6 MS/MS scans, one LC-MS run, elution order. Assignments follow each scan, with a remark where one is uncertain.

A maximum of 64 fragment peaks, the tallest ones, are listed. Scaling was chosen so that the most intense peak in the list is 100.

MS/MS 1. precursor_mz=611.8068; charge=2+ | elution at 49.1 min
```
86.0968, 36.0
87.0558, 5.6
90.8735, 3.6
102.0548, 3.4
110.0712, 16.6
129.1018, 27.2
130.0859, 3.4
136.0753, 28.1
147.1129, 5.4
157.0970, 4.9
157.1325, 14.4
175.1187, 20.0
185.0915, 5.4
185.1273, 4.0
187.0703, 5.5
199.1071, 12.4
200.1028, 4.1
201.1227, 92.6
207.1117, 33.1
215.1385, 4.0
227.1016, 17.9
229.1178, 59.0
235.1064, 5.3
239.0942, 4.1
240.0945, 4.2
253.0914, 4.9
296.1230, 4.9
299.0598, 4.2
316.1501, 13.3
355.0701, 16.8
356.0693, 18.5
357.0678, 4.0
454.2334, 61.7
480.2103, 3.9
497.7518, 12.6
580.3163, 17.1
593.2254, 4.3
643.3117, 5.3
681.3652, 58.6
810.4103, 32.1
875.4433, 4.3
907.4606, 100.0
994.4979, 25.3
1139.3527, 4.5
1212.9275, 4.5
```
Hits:
1. DLSPETYK(+114.04)R (prob. 90%)
Precursor mass error: +0.1 ppm; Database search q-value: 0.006; Species: Saccharomyces cerevisiae
Annotation: 86.0968 immonium L/I, 102.0548 immonium E, 136.0753 immonium Y, 157.0970 internal-SP-CO, 175.1187 y(1), 185.0915 internal-SP, 199.1071 internal-PE-CO, 201.1227 a(2), 227.1016 internal-PE, 229.1178 b(2), 316.1501 b(3), 454.2334 y(6)++, 497.7518 y(7)++, 580.3163 y(3), 681.3652 y(4), 810.4103 y(5), 907.4606 y(6), 994.4979 y(7)

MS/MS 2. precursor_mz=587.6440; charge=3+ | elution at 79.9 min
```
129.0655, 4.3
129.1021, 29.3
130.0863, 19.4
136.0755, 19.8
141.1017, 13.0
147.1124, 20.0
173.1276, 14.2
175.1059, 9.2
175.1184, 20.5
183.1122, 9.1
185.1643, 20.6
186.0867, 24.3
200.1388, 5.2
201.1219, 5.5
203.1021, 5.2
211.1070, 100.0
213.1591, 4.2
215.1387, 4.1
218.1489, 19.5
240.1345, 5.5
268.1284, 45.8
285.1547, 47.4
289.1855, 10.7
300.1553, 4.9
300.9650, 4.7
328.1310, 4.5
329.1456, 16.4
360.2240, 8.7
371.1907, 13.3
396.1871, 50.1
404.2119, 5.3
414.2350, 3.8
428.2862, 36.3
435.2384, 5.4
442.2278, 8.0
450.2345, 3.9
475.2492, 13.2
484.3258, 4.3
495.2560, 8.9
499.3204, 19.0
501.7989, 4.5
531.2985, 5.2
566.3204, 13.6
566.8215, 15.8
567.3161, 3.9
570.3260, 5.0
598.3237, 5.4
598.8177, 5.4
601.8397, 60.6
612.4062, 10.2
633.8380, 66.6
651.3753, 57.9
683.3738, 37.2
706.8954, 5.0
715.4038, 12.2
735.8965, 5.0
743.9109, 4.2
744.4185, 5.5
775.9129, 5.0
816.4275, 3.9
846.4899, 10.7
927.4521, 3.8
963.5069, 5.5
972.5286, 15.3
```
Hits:
1. IN(-17.03)GQVAERPQHLIM(+15.99)R (prob. 65%)
2. something else (prob. 35%)
Annotation: 175.1184 y(1), 183.1122 a(2), 211.1070 b(2), 240.1345 a(3), 268.1284 b(3), 285.1547 internal-GQV, 300.1553 internal-VAE, 396.1871 b(4), 435.2384 y(3), 484.3258 y(4)-CH4SO, 495.2560 b(5), 531.2985 y(4)-NH3, 566.3204 y(9)-CH4SO++, 566.8215 y(9)-CH4SO++ 13C, 598.3237 y(9)++, 601.8397 y(10)-CH4SO++, 633.8380 y(10)++, 651.3753 y(11)-CH4SO++, 683.3738 y(11)++, 743.9109 y(13)-CH4SO++, 744.4185 y(13)-CH4SO++ 13C, 775.9129 y(13)++, 846.4899 y(7)-CH4SO

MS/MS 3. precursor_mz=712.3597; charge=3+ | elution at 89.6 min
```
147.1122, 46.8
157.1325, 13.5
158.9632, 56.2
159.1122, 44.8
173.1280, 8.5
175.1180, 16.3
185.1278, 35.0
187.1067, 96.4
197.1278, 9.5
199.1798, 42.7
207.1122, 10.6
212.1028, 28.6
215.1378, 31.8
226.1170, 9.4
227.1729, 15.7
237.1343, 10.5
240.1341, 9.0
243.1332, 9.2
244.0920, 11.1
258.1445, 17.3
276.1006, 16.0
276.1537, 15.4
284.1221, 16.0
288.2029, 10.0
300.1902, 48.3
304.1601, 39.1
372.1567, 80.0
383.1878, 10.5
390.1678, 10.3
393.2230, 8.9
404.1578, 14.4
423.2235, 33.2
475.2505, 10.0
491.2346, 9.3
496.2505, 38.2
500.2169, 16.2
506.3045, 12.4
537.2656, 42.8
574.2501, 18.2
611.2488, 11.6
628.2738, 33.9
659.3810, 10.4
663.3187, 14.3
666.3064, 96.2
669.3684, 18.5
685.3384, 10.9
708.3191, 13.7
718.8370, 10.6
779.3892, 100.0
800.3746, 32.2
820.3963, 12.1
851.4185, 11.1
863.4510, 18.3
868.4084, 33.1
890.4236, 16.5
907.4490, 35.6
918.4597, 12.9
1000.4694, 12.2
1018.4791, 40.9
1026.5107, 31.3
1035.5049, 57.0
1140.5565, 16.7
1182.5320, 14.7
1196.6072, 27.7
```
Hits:
1. SVIVHYGTHNYGHYIAFR as its M+1 isotope (prob. 99%)
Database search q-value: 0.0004; Species: Saccharomyces cerevisiae
Annotation: 159.1122 a(2), 175.1180 y(1), 187.1067 b(2), 300.1902 b(3), 393.2230 y(3), 506.3045 y(4), 669.3684 y(5), 863.4510 y(7), 868.4084 y(14)++, 1026.5107 y(8), 1140.5565 y(9)

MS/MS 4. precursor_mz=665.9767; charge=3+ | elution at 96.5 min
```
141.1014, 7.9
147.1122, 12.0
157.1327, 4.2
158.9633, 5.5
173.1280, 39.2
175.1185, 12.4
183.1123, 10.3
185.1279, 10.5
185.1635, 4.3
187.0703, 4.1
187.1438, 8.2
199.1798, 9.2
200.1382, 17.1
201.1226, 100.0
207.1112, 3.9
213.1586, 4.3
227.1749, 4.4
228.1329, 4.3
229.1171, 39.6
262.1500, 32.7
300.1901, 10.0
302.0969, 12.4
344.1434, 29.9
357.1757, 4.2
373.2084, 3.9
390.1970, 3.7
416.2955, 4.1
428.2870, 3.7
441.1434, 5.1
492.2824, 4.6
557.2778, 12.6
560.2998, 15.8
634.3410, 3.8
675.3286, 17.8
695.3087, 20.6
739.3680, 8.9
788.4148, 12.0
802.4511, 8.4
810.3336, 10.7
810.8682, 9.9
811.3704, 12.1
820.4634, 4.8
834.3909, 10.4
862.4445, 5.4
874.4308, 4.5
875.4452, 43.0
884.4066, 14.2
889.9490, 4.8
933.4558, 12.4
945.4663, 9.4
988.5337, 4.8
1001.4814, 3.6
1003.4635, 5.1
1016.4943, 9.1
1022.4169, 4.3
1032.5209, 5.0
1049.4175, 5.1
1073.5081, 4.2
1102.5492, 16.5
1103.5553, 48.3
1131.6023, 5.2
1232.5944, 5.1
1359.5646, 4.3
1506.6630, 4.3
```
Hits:
1. DLFSQQVRPDN(+0.98)GNFDSR (prob. 90%)
Precursor mass error: +0.0 ppm; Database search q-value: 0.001; Species: Saccharomyces cerevisiae
Annotation: 175.1185 y(1), 201.1226 a(2), 229.1171 b(2), 262.1500 y(2), 695.3087 y(6), 810.3336 y(7), 810.8682 y(14)++, 811.3704 y(14)++ 13C, 884.4066 y(15)++, 1022.4169 y(9)

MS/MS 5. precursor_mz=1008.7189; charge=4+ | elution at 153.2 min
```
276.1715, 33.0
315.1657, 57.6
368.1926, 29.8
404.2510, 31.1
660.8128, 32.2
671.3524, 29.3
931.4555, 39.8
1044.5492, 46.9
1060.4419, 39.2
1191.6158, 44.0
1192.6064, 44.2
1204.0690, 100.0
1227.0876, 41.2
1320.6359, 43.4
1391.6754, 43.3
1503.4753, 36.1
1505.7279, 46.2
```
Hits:
1. LGGSAEDNGDEQIFKVDNDESFGVNAEFLNFHEAVSK as its M+3 isotope (prob. 50%)
2. LGGSAEDN(+0.98)GDEQIFKVDNDESFGVNAEFLNFHEAVSK as its M+2 isotope (prob. 10%)
3. something else (prob. 40%)
Deamidation and a 13C precursor both add about 1 Da.
Annotation (first sequence): 276.1715 internal-FK, 315.1657 b(4), 368.1926 b(5)-H2O, 404.2510 y(4), 931.4555 y(8), 1044.5492 y(9), 1191.6158 y(10), 1320.6359 y(11), 1391.6754 y(12), 1505.7279 y(13)

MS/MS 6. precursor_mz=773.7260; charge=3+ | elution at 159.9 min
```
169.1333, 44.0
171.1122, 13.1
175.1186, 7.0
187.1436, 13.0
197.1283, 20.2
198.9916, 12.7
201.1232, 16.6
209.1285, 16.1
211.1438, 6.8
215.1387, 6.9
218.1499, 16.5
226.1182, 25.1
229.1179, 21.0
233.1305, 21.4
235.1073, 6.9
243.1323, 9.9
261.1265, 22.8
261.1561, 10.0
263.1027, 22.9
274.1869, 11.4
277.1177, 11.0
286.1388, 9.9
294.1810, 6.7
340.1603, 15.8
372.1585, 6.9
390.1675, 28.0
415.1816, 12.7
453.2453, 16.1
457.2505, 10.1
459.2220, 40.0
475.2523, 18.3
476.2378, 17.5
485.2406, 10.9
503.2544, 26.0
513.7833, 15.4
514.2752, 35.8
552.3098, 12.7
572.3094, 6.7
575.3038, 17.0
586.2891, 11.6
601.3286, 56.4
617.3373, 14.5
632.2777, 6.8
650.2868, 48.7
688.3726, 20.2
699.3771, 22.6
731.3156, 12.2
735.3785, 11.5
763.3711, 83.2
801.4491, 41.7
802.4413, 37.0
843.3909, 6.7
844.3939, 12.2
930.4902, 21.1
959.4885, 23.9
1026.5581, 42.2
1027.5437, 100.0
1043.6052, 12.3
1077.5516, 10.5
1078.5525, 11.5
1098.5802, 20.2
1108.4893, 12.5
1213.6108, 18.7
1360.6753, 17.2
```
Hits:
1. NDLVHC(+45.99)PSITLFESIPTEVR as its M+3 isotope (prob. 80%)
2. something else (prob. 20%)
Annotation: 175.1186 y(1), 274.1869 y(2), 601.3286 y(5), 801.4491 y(7), 930.4902 y(8), 1077.5516 y(9), 1078.5525 y(9) 13C, 1108.4893 b(10)-H2O

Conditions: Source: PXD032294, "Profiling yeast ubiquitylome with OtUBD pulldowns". Sample species: Saccharomyces cerevisiae. Sample conditions: material: whole cell lysate, affinity pulldown eluate; medium: YPD; time: mid-exponential phase. Peptides were produced with trypsin as the protease. Instrument: Q Exactive.